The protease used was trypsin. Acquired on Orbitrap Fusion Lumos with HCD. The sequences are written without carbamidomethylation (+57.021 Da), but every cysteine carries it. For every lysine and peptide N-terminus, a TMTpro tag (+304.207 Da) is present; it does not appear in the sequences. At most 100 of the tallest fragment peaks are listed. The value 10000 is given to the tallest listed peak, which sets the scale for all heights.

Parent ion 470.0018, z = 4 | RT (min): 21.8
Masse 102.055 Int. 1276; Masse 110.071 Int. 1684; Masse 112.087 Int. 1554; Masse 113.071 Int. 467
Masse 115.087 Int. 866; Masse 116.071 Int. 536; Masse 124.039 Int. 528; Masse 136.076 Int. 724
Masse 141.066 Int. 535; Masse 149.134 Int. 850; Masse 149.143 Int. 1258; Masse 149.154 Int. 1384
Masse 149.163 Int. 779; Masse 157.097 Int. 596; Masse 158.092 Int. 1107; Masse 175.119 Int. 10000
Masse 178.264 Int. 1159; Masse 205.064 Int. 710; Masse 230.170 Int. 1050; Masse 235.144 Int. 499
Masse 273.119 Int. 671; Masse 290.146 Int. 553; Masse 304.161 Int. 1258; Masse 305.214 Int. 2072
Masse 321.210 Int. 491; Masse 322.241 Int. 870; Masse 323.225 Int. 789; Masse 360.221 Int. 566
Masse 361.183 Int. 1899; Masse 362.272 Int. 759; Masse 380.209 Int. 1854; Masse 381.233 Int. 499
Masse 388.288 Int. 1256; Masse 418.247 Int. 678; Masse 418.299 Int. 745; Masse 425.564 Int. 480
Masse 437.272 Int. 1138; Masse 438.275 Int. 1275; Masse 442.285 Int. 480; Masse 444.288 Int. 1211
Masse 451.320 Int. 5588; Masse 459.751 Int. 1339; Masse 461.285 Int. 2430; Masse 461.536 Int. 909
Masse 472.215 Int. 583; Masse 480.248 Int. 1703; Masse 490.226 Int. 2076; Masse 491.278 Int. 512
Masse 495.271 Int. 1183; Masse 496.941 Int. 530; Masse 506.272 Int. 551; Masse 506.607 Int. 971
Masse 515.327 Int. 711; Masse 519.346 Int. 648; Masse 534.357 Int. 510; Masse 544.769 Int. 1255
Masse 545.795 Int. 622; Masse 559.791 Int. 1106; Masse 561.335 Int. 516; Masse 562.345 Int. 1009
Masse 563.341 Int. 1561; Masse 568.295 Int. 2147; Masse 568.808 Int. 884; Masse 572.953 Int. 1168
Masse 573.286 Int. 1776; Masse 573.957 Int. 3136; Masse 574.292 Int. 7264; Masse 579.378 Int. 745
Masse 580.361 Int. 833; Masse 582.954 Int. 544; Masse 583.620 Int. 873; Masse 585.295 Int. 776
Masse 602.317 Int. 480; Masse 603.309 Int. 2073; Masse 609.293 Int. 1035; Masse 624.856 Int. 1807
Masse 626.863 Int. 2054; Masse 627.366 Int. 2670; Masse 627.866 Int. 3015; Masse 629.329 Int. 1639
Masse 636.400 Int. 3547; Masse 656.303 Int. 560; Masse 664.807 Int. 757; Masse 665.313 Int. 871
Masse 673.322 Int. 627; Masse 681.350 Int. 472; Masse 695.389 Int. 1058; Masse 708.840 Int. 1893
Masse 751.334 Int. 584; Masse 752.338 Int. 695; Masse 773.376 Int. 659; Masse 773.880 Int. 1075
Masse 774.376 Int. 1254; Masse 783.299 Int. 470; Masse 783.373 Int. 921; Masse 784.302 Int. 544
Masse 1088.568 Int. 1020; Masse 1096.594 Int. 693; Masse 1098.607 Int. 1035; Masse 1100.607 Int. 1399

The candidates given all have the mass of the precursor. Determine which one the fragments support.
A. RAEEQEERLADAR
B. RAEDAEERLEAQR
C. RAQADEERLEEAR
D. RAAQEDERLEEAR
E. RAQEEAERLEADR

Answer: E
Matching the b and y ions to the spectrum gives 8 for A, 4 for B, 5 for C, 4 for D and 17 for E.

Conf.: almost certain, 99%
Explained peaks:
| m/z | ion |
|---|---|
| 102.06 | immonium E |
| 112.09 | immonium R-NH3 |
| 158.09 | y1-NH3 |
| 175.12 | y1 |
| 273.12 | y2-NH3 |
| 290.15 | y2 |
| 305.21 | cleaved tag |
| 361.18 | y3 |
| 380.21 | y6++ |
| 425.56 | b8+++ |
| 459.75 | b5++ |
| 472.22 | y4-H2O |
| 480.25 | y8++ |
| 490.23 | y4 |
| 495.27 | b6++ |
| 506.27 | b10+++ |
| 506.61 | b10+++ isotope |
| 515.33 | b2-NH3 |
| 544.77 | y9++ |
| 559.79 | b7++ |
| 568.30 | b12+++ |
| 585.30 | y5-H2O |
| 603.31 | y5 |
| 609.29 | y10++ |
| 629.33 | b8-NH3++ |
| 664.81 | y11-NH3++ |
| 665.31 | y11-NH3++ isotope |
| 673.32 | y11++ |
| 708.84 | y12++ |